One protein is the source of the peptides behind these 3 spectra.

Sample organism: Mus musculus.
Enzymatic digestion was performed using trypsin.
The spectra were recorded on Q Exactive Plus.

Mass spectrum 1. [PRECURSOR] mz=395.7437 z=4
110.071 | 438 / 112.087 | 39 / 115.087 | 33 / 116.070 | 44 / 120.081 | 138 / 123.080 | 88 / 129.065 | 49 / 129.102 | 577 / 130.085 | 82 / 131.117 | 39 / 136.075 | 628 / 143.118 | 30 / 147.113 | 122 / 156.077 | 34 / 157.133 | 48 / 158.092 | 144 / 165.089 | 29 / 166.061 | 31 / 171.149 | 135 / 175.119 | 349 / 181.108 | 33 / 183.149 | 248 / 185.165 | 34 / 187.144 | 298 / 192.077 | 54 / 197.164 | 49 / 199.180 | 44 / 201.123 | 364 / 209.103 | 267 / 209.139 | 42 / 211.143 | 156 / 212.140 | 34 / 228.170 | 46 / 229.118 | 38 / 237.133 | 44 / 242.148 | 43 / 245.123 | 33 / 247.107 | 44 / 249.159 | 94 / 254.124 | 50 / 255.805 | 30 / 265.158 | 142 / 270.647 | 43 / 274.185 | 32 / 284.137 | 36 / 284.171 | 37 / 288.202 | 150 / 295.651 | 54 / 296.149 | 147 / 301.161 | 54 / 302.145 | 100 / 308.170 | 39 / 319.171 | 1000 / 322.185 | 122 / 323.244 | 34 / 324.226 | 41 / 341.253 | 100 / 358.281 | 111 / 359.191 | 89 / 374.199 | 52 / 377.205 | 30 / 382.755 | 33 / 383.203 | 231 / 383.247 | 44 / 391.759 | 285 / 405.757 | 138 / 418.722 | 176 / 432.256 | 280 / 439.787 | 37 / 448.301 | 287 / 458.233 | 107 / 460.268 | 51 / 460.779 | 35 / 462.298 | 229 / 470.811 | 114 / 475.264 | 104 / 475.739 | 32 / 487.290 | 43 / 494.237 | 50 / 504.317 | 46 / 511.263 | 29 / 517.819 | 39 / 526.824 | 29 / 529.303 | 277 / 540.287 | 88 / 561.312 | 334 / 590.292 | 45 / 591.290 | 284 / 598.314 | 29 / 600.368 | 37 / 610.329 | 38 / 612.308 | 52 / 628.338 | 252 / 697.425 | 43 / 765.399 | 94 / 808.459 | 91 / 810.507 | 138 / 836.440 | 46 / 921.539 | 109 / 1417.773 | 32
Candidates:
#1 KTEKPLILQPLGSR, 0.99
Fragment matches:
- R-NH3 immonium, 112.09
- y1-NH3, 158.09
- y1, 175.12
- b2-H2O, 212.14
- y2-NH3, 245.12
- y5++, 265.16
- y3-H2O, 301.16
- y3-NH3, 302.15
- y3, 319.17
- PLI internal, 324.23
- b3, 359.19
- b7++, 405.76
- y4, 432.26
- b8++, 462.30
- b4, 487.29
- b9-NH3++, 517.82
- y5, 529.30
- b6, 697.43
- b7, 810.51

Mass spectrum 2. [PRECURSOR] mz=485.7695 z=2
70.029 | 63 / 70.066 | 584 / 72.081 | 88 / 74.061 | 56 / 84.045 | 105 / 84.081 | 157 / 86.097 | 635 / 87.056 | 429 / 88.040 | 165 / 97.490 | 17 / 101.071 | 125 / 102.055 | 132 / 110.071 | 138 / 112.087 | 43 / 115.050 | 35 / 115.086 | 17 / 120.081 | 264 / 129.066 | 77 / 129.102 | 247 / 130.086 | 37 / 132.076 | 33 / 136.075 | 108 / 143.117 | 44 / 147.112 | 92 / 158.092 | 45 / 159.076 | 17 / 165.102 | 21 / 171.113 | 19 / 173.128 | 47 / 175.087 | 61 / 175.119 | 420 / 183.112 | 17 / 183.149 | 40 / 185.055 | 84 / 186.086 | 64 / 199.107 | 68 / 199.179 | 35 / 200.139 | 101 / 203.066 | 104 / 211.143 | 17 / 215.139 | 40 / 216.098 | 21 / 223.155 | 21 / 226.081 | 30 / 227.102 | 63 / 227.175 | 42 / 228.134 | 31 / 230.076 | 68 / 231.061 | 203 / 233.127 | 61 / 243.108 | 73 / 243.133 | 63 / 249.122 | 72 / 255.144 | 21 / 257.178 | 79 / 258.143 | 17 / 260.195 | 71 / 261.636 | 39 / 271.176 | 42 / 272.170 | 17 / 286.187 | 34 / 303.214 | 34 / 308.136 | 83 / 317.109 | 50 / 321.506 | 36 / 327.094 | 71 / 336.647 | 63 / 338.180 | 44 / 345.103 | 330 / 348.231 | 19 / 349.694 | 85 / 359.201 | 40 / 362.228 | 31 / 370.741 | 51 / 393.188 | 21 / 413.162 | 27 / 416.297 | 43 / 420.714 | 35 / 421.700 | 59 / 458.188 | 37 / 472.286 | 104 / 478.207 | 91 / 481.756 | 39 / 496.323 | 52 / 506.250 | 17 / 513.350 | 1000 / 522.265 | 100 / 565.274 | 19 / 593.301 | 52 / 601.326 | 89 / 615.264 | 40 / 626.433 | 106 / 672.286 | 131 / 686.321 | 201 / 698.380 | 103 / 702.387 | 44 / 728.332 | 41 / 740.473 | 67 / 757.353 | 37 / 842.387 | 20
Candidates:
#1 DDNLPIKR, 0.99
Fragment matches:
- P immonium, 70.07
- K-NH3 immonium, 84.08
- L/I immonium, 86.10
- N immonium, 87.06
- a1, 88.04
- R-NH3 immonium, 112.09
- y1-NH3, 158.09
- y1, 175.12
- LP-CO internal, 183.15
- NL-CO internal, 200.14
- a2, 203.07
- LP internal, 211.14
- NL internal, 228.13
- DN internal, 230.08
- b2, 231.06
- y4++, 257.18
- y2-NH3, 286.19
- y2, 303.21
- a3, 317.11
- b3-H2O, 327.09
- b3, 345.10
- y6-NH3++, 362.23
- y6++, 370.74
- y3, 416.30
- b4, 458.19
- y4-NH3, 496.32
- y4, 513.35
- y5, 626.43
- y6, 740.47
Another precursor seems to contribute: RVGNSGDAPELSPR, 3+, precursor 485.58. Ions: y2 272.17, y3 359.20, y4 472.29, y5 601.33, b7 686.32, y6 698.38, b8 757.35

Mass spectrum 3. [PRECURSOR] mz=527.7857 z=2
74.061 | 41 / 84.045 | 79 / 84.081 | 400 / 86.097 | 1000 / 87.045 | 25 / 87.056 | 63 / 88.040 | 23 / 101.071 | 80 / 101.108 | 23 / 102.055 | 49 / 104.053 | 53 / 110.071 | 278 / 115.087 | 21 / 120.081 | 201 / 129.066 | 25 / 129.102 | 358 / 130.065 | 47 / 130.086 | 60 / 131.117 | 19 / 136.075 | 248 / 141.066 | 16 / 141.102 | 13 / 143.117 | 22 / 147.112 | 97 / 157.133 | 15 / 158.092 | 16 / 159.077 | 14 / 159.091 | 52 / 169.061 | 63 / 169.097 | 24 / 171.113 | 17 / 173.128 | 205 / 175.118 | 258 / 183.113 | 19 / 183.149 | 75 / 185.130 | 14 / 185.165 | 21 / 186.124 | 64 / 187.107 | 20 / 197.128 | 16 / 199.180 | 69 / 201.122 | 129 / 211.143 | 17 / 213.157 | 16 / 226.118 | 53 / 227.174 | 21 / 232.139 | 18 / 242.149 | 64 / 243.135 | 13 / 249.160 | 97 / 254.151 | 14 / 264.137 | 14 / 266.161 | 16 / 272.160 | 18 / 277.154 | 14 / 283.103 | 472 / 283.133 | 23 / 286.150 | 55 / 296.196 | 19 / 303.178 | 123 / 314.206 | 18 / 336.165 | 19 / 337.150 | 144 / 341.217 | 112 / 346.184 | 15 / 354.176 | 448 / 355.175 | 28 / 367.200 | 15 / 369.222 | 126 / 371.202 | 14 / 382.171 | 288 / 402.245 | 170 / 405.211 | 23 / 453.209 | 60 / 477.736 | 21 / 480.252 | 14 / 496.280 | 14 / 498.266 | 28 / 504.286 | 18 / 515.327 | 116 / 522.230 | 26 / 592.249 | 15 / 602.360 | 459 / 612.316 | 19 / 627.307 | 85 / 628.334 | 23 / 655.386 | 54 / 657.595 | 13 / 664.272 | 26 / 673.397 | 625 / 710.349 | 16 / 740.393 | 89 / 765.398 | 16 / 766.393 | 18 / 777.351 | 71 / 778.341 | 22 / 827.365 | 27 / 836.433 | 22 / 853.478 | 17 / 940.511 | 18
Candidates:
#1 [Gln->pyro-Glu]-QGNVASLVQR, 0.99
Fragment matches:
- a1, 84.05
- L/I immonium, 86.10
- N immonium, 87.06
- Q immonium, 101.07
- a2, 141.07
- VA-CO internal, 143.12
- y1-NH3, 158.09
- AS internal, 159.08
- b2, 169.06
- VA internal, 171.11
- SL-CO internal, 173.13
- y1, 175.12
- SL-H2O internal, 183.11
- LV-CO internal, 185.17
- SL internal, 201.12
- LV internal, 213.16
- ASL-H2O internal, 254.15
- ASL internal, 272.16
- b3, 283.10
- y2-NH3, 286.15
- y2, 303.18
- LVQ internal, 341.22
- a4, 354.18
- b4, 382.17
- y3, 402.25
- b5, 453.21
- y4, 515.33
- b6-H2O, 522.23
- y5, 602.36
- y6-H2O, 655.39
- y6, 673.40

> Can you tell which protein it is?
CD2-associated protein (Cd2ap, Q9JLQ0).

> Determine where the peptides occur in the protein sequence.
DDNLPIKR (65-72), QGNVASLVQR (75-84), KTEKPLILQPLGSR (240-253).

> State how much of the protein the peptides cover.
Together they cover 32 out of 637 residues (5%).